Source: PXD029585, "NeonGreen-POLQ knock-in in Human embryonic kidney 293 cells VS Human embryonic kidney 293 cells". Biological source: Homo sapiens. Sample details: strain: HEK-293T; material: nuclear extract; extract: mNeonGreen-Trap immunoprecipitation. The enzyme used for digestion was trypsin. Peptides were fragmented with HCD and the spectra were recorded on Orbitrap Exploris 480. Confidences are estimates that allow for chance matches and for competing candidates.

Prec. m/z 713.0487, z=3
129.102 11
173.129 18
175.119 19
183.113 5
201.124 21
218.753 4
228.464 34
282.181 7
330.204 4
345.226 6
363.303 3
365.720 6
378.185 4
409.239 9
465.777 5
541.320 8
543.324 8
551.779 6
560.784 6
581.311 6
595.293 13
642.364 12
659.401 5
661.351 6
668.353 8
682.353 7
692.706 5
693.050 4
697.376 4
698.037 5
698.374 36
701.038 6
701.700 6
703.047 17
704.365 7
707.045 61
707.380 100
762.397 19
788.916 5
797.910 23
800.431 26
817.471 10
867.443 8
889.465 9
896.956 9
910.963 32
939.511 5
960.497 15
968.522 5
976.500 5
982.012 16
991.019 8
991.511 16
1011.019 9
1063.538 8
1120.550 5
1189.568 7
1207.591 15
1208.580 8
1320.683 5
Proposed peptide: VTVSRATSSSSGSLSATGRLGR (very high, 99%)
Elemental formula: C85H153N31O33
Calculated monoisotopic mass: 2136.1247 Da
Matched intensity: 79%
Bond coverage: 14 of 21
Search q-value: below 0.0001
Source protein: Lamin-B2 (LMNB2, Q03252)
Position in protein: 412-433
Residues the ladder does not order: V1-T2, V3-R5, T7-S8, T17-R19, L20-G21
Assignments:
707.38: precursor-NH3+++
707.05: precursor-H2O+++
698.37: b_7-NH3
910.96: y_19-NH3++
800.43: y_8-NH3
797.91: y_17++
201.12: b_2
762.40: y_16++
175.12: y_1
173.13: a_2
982.01: b_21++
1207.59: b_13
960.50: y_20-NH3++
595.29: b_13-H2O++
642.36: y_6-NH3
817.47: y_8
896.96: b_19++
409.24: y_8++
889.47: b_9
1011.02: y_21-NH3++
543.32: b_5
541.32: y_5-NH3
1063.54: b_11
867.44: y_18-NH3++
668.35: y_14++
1189.57: b_13-H2O
704.37: b_15++
282.18: b_3-H2O
560.78: b_12++
581.31: y_12++
551.78: b_12-H2O++
345.23: y_3
365.72: y_7++
659.40: y_6
1120.55: b_12
465.78: y_9++
976.50: b_10
1320.68: b_14
788.92: y_17-H2O++
183.11: b_2-H2O
330.20: y_6++